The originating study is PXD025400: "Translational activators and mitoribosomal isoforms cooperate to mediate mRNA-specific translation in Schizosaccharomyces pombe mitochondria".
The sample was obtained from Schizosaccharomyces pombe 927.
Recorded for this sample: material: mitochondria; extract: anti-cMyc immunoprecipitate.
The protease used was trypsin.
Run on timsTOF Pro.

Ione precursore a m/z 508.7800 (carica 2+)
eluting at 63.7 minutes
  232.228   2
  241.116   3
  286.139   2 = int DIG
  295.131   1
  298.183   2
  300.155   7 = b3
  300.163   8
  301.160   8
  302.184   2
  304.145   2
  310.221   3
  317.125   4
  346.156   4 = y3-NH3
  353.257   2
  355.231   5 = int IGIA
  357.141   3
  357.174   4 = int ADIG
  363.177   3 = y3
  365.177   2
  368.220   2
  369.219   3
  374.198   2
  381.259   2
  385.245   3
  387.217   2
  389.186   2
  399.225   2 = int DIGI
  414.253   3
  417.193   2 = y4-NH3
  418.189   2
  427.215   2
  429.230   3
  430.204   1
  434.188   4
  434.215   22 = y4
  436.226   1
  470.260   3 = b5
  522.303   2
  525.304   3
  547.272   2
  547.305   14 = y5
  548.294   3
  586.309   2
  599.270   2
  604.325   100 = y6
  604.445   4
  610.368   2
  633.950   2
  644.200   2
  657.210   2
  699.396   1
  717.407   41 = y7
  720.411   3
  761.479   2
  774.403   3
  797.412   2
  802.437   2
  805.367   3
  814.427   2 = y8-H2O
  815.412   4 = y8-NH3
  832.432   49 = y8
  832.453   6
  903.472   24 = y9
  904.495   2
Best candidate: LADIGIAMGR
P(correct): 0.99
Formula: C43H77N13O13S | Monoisotopic mass: 1015.5485 Da | Intensity explained: 70% | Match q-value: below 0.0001 | Protein match: Calcium-transporting ATPase 1 (pmr1, O59868) | Residues: 637-646 | Precursor neutral mass: 1015.545 Da